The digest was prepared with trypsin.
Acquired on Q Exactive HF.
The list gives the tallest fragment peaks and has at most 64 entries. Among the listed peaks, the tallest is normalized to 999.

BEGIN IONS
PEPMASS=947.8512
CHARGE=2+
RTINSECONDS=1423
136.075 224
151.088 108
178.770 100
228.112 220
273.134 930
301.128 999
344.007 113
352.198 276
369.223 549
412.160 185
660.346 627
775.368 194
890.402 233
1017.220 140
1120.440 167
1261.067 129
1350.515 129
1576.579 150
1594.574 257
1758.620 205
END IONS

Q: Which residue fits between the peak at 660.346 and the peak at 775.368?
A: A residue mass of 115.027, that of aspartate (D), matches the observed gap of 115.022.

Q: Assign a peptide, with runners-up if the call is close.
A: HYEDDDDDDDYQPPR
Confidence: 0.99

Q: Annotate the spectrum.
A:
- y3, 369.223
- y5, 660.346
- y6, 775.368
- y7, 890.402
- y9, 1120.440
- y11, 1350.515
- y13, 1594.574
- b2, 301.128
- y3-NH3, 352.198
- y13-H2O, 1576.579
- b3-H2O, 412.160
- a2, 273.134
- imm. Y, 136.075

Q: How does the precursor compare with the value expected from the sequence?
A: We calculate m/z 947.8535, so the error is -2.5 ppm.

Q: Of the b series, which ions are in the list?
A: b2.

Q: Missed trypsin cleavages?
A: Missed cleavages: none.